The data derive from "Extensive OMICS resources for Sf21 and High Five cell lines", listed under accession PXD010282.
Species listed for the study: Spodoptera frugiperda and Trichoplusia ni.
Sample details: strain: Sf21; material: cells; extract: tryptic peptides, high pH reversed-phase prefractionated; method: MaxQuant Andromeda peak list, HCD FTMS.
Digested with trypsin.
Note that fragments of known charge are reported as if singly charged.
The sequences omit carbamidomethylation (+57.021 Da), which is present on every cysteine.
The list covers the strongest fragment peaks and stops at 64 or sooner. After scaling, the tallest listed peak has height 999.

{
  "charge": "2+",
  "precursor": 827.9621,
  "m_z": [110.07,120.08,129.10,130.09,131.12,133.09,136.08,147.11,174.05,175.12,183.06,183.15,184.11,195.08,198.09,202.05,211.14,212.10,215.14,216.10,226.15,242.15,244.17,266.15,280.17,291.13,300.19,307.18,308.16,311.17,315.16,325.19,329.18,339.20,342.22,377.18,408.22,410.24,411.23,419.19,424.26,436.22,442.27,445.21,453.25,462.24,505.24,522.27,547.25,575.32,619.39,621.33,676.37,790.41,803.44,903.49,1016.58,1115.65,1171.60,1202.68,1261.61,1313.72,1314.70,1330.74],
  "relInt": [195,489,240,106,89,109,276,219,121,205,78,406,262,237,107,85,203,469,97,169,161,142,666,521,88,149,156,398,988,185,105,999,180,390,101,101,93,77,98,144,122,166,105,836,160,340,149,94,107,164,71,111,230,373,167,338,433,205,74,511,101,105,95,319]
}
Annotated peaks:
  147.11 y1
  244.17 y2
  462.24 y3
  575.32 y4
  676.37 y5
  790.41 y6
  903.49 y7
  1016.58 y8
  1115.65 y9
  1202.68 y10
  1330.74 y11
  212.10 b2
  325.19 b3
  453.25 b4
  129.10 y1-H2O
  130.09 y1-NH3
  226.15 y2-H2O
  445.21 y3-NH3
  1313.72 y11-NH3
  195.08 b2-NH3
  307.18 b3-H2O
  308.16 b3-NH3
  436.22 b4-NH3
  522.27 b5-H2O
  621.33 b6-H2O
  184.11 a2
  183.15 PI-CO internal
  198.09 QS-H2O internal
  211.14 PI internal
  215.14 TI internal
  216.10 QS internal
  242.15 IQ internal
  300.19 SVL internal
  311.17 IQS-H2O internal
  315.16 QSV internal
  329.18 IQS internal
  339.20 PIQ internal
  442.27 LLNT internal
  547.25 NTIW(diox) internal
Interpretation: NPIQSVLLNTIW(diox)PK (prob. 0.90)
Modifications: dioxidation on W12
Molecular formula: C76H123N19O22
Theoretical neutral mass: 1653.9090 Da
Precursor mass error: +0.4 ppm
Backbone bonds with an ion: 12 of 13
Precursor neutral mass: 1653.910 Da